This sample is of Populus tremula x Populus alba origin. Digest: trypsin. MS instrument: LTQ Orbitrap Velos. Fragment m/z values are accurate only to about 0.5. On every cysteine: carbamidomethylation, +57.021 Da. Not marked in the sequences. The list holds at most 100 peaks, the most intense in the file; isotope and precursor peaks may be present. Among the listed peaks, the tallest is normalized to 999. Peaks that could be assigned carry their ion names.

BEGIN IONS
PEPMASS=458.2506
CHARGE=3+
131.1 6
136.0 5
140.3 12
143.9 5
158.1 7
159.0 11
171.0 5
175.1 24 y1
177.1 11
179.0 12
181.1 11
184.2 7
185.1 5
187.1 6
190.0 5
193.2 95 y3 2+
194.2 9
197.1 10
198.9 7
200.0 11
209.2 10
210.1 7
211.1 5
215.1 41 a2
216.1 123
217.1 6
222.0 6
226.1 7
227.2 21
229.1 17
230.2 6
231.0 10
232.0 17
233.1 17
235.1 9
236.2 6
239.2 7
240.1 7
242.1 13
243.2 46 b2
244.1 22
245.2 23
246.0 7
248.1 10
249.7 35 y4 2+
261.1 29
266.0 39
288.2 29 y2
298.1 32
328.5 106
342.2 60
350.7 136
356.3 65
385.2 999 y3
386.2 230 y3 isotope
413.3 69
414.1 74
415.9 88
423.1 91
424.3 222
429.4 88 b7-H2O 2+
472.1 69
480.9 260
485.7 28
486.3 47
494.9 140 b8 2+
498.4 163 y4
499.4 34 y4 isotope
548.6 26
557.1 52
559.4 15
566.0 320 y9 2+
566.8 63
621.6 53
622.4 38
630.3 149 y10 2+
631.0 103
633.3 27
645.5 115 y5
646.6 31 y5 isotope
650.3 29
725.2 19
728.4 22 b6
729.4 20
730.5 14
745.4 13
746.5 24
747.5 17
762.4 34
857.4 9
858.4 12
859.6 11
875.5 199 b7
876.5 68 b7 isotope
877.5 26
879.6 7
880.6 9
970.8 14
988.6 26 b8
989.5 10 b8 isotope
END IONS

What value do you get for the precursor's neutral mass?
By the relation M = (m/z − 1.00728) × 3, M is 1371.730 Da.

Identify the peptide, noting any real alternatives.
{"IENHSFFLPIR": "99%"}

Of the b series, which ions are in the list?
b2, b6, b7 and b8.

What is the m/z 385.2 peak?
The annotation at m/z 385.2 is y3, which stands for the last 3 residues (PIR), charge 1+.